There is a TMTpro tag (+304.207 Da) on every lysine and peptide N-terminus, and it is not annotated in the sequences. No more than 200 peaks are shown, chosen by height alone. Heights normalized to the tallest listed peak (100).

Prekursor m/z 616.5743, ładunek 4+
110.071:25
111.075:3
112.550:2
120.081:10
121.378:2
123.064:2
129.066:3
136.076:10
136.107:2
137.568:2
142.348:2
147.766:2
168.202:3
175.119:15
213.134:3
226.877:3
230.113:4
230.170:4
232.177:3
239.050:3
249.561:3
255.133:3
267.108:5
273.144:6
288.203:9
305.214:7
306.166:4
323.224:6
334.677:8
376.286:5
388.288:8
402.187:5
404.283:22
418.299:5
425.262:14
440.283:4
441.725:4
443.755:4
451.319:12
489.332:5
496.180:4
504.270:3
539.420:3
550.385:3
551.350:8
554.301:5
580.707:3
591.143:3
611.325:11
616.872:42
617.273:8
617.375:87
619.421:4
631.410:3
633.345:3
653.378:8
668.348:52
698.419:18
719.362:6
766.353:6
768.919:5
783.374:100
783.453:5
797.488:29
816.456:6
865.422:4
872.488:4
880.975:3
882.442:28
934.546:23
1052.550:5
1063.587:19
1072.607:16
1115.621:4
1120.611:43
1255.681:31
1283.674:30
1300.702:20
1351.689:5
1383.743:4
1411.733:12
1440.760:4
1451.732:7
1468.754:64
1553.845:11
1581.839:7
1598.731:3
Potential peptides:
  VFFVHEGYQGLVDGGEHIR | firm
Precursor mass error: +0.6 ppm
Intensity explained: 65%
Backbone bonds with an ion: 18 of 18
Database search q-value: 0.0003
From protein: ATP-dependent 6-phosphofructokinase, muscle type (Pfkm, P47857)
Location: 48-66
Taxon: Mus musculus
Neutral mass: 2462.268 Da
Residues whose order the peaks leave open: none
Peak labels:
H immonium: 110.071
H immonium M+1: 111.075
F immonium: 120.081
Y immonium: 136.076
y1: 175.119
y3++: 213.134
internal-HE: 267.108
y2: 288.203
whole tag: 305.214
y5++: 306.166
y6++: 334.677
a1: 376.286
b1: 404.283
y3: 425.262
y8++: 441.725
b2: 551.350
y4: 554.301
y5: 611.325
y6: 668.348
b3: 698.419
y7-NH3: 766.353
y7: 783.374
b4: 797.488
y8-NH3: 865.422
y8: 882.442
b5: 934.546
y10: 1052.550
b6: 1063.587
b7: 1120.611
a8: 1255.681
b8: 1283.674
a9: 1383.743
b9: 1411.733
a10: 1440.760
b10-NH3: 1451.732
b10: 1468.754
a11: 1553.845
b11: 1581.839

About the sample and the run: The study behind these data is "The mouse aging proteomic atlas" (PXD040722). Sample origin: Mus musculus. Proteomic atlas of aging across eight mouse tissues (aorta, brain, heart, kidney, liver, lung, gastrocnemius muscle, abdominal skin) from male mice aged 6, 15, 24 and 30 months, with 4 biological replicates per age. Whole-tissue lysates and, for five tissues, a low-soluble protein-enriched fraction were analysed with TMT16plex labelling, so each multiplexed run combines all ages. Enzyme used for proteolysis: trypsin. Spectrometer: Orbitrap Fusion Lumos.